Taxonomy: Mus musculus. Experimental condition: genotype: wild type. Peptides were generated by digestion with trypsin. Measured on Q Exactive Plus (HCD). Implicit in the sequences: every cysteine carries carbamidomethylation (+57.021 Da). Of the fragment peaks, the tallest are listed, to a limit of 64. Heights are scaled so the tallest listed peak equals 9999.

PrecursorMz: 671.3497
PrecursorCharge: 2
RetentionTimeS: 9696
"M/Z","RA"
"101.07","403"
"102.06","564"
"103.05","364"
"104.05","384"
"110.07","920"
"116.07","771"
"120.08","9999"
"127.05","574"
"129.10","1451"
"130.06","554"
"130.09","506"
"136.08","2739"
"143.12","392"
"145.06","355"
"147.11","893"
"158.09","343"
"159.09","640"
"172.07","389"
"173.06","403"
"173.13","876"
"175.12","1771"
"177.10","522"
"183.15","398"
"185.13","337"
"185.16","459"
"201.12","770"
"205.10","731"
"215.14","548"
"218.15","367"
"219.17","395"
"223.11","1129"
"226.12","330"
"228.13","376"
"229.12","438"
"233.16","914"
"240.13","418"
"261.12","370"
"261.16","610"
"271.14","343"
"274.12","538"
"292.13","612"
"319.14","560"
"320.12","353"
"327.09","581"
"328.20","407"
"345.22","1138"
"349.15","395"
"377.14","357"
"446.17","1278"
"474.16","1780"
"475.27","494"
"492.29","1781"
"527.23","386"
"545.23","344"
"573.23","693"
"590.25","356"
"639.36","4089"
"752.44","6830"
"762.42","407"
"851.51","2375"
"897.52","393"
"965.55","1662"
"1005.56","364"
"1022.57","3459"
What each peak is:
y1 175.12
y3 345.22
y4 492.29
y5 639.36
y6 752.44
y7 851.51
y8 965.55
y9 1022.57
b2 173.06
b3 320.12
b4 377.14
b6 590.25
y1-NH3 158.09
y3-NH3 328.20
b5-NH3 474.16
b6-NH3 573.23
a2 145.06
a3 292.13
a4 349.15
internal GN 172.07
internal GF-CO 177.10
internal GF 205.10
internal LF-CO 233.16
internal LF 261.16
internal GNV 271.14
internal FGN 319.14
imm. F 120.08
Matches:
1. N[Deamidated]GFGNVLFFGLR, probability 95%
Calculated mass: 1340.6877 Da | Mass error: -2.1 ppm | Share of listed intensity explained: 65% | Bonds covered: 9 of 11 | From protein: Mitochondrial nicotinamide adenine dinucleotide transporter SLC25A51 (Slc25a51, Q5HZI9) | Species: Mus musculus | Neutral mass: 1340.685 Da | Residues the ladder does not order: N1-G2, G10-L11